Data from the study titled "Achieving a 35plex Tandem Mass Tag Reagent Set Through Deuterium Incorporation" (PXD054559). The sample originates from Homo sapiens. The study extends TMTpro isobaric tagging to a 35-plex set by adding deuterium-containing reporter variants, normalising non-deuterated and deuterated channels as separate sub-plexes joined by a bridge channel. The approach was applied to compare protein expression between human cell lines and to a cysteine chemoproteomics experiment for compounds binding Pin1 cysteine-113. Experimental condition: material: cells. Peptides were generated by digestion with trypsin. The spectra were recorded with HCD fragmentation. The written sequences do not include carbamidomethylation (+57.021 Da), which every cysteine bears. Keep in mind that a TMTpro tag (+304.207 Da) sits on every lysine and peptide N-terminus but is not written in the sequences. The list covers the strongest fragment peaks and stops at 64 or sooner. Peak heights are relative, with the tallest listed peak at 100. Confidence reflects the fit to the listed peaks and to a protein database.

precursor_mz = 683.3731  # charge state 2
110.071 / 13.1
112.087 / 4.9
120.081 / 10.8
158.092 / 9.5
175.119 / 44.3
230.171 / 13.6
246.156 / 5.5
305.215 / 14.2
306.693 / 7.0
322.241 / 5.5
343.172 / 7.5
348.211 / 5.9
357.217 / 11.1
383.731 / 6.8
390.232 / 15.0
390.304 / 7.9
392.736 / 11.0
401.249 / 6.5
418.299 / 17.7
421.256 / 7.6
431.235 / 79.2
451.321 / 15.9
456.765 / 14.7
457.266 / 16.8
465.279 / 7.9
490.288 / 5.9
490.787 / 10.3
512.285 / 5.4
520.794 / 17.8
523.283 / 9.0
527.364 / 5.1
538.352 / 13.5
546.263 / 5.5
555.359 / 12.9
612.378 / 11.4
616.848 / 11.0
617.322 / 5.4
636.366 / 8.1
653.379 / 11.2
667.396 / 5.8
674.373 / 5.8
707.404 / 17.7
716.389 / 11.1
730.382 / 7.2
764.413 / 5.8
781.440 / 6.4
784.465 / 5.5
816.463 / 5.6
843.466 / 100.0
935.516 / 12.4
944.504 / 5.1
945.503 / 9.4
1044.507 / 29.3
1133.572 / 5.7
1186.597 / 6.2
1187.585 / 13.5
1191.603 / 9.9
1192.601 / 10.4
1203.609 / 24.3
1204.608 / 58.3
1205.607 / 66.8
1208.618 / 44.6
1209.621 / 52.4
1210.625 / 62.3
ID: W(+31.99)LAIDANAR - probable
Modified residues: dioxidation on W1
Chemical formula: C54[13C]7H97N15[15N]2O18
Monoisotopic mass: 1364.7373 Da
Cleavages seen: 7 of 8
Protein's organism: Homo sapiens
Measured neutral mass: 1364.732 Da
Order not shown by the fragments: A6-N7
Assignments: immonium R-NH3 112.087, y1-NH3 158.092, y1 175.119, y2 246.156, cleaved tag 305.215, y3-NH3 343.172, y4 431.235, b1 523.283, y5 546.263, b2 636.366, prec-H2O²⁺ 674.373, b3 707.404, y7 730.382, y8 843.466, b5 935.516